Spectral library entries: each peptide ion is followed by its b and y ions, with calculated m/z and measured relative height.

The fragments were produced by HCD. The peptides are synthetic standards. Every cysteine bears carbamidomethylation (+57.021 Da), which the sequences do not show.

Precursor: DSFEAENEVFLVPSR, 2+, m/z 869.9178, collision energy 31
175.119 700 = y1
203.066 200 = b2
262.151 200 = y2
350.135 300 = b3
359.204 10000 = y3
458.272 2500 = y4
479.177 500 = b4
550.214 300 = b5
571.356 1100 = y5
679.257 300 = b6
718.425 2400 = y6
793.300 100 = b7
817.493 1400 = y7
922.342 700 = b8
946.536 700 = y8
1021.411 300 = b9
1060.579 1700 = y9
1168.479 200 = b10
1189.621 1500 = y10
1260.658 1700 = y11
1281.563 100 = b11
1389.701 600 = y12

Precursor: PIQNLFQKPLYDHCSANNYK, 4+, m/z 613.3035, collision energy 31
147.113 1899 = y1
211.144 3201 = b2
310.176 1200 = y2
339.203 1899 = b3
424.219 200 = y3
428.685 300 = y7^2
453.246 2200 = b4
494.554 300 = y12^3
497.214 1899 = y8^2
532.284 200 = b13^3
538.262 600 = y4
554.727 400 = y9^2
566.330 2800 = b5
609.299 1700 = y5
628.961 700 = y15^3
636.259 1000 = y10^2
666.656 600 = y16^3
676.332 300 = b17^3
692.801 500 = y11^2
696.331 2300 = y6
704.670 600 = y17^3
713.398 1100 = b6
729.393 600 = b12^2
741.328 10000 = y12^2
747.357 2100 = y18^3
785.051 1400 = y19^3
805.375 2300 = y13^2
841.457 700 = b7
856.362 2700 = y7
869.404 600 = y14^2
942.939 1500 = y15^2
993.421 1200 = y8
999.481 300 = y16^2
1056.502 600 = y17^2
1108.448 500 = y9
1271.511 500 = y10
1481.648 300 = y12

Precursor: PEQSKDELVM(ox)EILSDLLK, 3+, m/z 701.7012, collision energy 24
147.113 1899 = y1
227.103 4500 = b2
260.197 1000 = y2
343.161 200 = b6^2
355.161 1700 = b3
373.281 1600 = y3
407.682 400 = b7^2
442.193 900 = b4
464.225 2900 = b8^2
488.308 1100 = y4
513.759 6499 = b9^2
539.297 5898 = y9^2
570.288 900 = b5
575.340 4500 = y5
587.276 4299 = b10^2
588.831 2800 = y10^2
645.373 600 = y11^2
651.798 8799 = b11^2
685.315 800 = b6
688.424 10000 = y6
708.340 6499 = b12^2
709.894 500 = y12^2
764.882 2200 = b13^2
801.508 4600 = y7
808.398 600 = b14^2
814.358 1000 = b7
831.455 600 = y14^2
865.911 2300 = b15^2
874.971 2600 = y15^2
922.453 1700 = b16^2
927.442 3201 = b8
930.551 7700 = y8
939.000 7300 = y16^2
978.995 1000 = b17^2
1003.522 2300 = y17^2
1026.510 3799 = b9
1077.586 6602 = y9
1173.546 400 = b10
1176.654 800 = y10
1302.588 500 = b11

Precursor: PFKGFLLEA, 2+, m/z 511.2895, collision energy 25
219.098 3501 = y2
245.128 1100 = b2
332.182 1200 = y3
345.702 800 = b6^2
373.223 1200 = b3
402.244 2600 = b7^2
430.245 300 = b4
445.266 400 = y4
466.766 10000 = b8^2
577.313 1000 = b5
649.356 200 = y6
690.397 4199 = b6
777.451 1700 = y7
803.481 10000 = b7
924.519 2100 = y8
932.524 1100 = b8

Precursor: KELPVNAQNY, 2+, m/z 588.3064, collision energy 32
182.081 4500 = y1
258.145 1500 = b2
296.124 3601 = y2
341.200 800 = b6^2
371.229 10000 = b3
376.719 700 = b7^2
424.183 500 = y3
468.282 1000 = b4
495.220 400 = y4
567.350 3799 = b5
681.393 4500 = b6
752.430 3401 = b7
805.384 2100 = y7
880.489 4299 = b8
994.532 1700 = b9